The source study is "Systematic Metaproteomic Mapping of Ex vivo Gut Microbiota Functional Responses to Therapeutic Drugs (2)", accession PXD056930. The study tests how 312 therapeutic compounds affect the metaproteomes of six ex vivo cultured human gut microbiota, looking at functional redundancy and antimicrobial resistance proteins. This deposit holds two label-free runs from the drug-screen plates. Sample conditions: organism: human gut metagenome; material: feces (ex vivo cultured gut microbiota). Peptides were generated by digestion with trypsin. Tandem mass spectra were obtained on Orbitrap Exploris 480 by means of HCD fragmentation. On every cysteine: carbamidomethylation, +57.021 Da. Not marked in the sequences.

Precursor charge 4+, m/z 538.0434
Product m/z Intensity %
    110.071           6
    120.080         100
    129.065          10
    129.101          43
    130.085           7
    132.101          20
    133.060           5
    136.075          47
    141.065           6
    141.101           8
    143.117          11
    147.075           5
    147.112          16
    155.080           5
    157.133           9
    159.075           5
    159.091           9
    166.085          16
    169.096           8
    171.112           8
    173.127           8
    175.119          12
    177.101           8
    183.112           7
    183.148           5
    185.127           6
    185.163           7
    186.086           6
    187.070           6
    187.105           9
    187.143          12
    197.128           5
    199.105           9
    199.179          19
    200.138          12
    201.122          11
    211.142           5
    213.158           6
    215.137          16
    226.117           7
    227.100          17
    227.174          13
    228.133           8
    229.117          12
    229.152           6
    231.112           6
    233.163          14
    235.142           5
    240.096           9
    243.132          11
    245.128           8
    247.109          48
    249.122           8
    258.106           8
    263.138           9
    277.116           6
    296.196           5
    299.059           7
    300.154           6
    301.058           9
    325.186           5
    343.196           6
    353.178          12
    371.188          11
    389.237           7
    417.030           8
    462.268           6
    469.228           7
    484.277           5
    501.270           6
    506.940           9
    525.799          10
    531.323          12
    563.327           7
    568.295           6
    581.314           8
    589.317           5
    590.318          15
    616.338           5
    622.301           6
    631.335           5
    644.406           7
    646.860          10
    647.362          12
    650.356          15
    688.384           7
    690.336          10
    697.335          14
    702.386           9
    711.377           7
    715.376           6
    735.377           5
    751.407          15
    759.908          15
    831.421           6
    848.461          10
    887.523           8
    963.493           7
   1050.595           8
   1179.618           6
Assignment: EQLIFPEIEYDKID(me)KVR
Confidence: 70%
Next best: EQLIFPEIEYDKIDK(me)VR (confidence 15%)
Same sequence; the site is what is uncertain.
Precursor neutral mass: 2148.144 Da
Peak identities (first sequence): 120.080 [F immonium], 136.075 [Y immonium], 175.119 [y1], 240.096 [b2-H2O], 258.106 [b2], 343.196 [a3], 353.178 [b3-H2O], 371.188 [b3], 469.228 [internal-PEIE], 484.277 [b4], 506.940 [y12 3+], 525.799 [y8 2+], 531.323 [y4], 581.314 [y9-H2O 2+], 590.318 [y9 2+], 631.335 [b5], 644.406 [y5], 646.860 [y10 2+], 647.362 [y10 2+ isotope], 702.386 [y11-H2O 2+], 711.377 [y11 2+], 751.407 [y12-NH3 2+], 759.908 [y12 2+], 887.523 [y7], 1050.595 [y8], 1179.618 [y9]